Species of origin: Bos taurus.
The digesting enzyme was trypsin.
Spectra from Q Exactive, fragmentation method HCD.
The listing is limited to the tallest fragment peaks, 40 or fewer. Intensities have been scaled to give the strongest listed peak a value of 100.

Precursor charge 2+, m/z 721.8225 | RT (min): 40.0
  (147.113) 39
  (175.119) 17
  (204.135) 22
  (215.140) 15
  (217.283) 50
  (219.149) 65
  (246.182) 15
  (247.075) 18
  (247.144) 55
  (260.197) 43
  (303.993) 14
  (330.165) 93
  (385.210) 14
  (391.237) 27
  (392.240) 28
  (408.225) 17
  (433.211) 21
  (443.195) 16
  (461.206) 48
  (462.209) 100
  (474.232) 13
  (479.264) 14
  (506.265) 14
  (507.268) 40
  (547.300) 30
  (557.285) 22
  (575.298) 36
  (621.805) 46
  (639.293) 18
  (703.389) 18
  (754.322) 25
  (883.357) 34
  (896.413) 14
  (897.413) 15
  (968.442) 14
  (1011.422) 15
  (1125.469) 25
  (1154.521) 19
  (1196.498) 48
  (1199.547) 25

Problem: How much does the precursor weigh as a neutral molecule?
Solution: 1441.630 Da, the result of (m/z minus 1.00728) times 2.

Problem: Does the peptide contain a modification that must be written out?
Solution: Yes, this peptide carries carbamidomethylation on C8.

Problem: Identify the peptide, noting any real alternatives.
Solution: VFANQEDC(cam)AGFGK
ID confidence: very high
Competing matches: none close

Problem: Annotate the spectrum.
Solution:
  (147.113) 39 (y1)
  (175.119) 17 (unknown)
  (204.135) 22 (y2)
  (215.140) 15 (unknown)
  (217.283) 50 (unknown)
  (219.149) 65 (a2)
  (246.182) 15 (unknown)
  (247.075) 18 (unknown)
  (247.144) 55 (b2)
  (260.197) 43 (unknown)
  (303.993) 14 (unknown)
  (330.165) 93 (unknown)
  (385.210) 14 (unknown)
  (391.237) 27 (unknown)
  (392.240) 28 (unknown)
  (408.225) 17 (y4)
  (433.211) 21 (unknown)
  (443.195) 16 (unknown)
  (461.206) 48 (unknown)
  (462.209) 100 (unknown)
  (474.232) 13 (unknown)
  (479.264) 14 (y5)
  (506.265) 14 (unknown)
  (507.268) 40 (unknown)
  (547.300) 30 (unknown)
  (557.285) 22 (unknown)
  (575.298) 36 (unknown)
  (621.805) 46 (unknown)
  (639.293) 18 (y6)
  (703.389) 18 (unknown)
  (754.322) 25 (y7)
  (883.357) 34 (y8)
  (896.413) 14 (unknown)
  (897.413) 15 (unknown)
  (968.442) 14 (unknown)
  (1011.422) 15 (y9)
  (1125.469) 25 (y10)
  (1154.521) 19 (unknown)
  (1196.498) 48 (y11)
  (1199.547) 25 (unknown)

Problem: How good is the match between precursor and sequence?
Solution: Compared with the calculated m/z (721.8221), the error amounts to +0.6 ppm.

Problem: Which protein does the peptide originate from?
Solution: Microsomal glutathione S-transferase 1 (MGST1, A8E4P1), residues 43 to 55.

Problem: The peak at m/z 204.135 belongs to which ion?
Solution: Ion: y2. m/z: 204.135. Corresponds to the last 2 residues (GK), charge 1+.

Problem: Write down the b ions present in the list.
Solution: b2.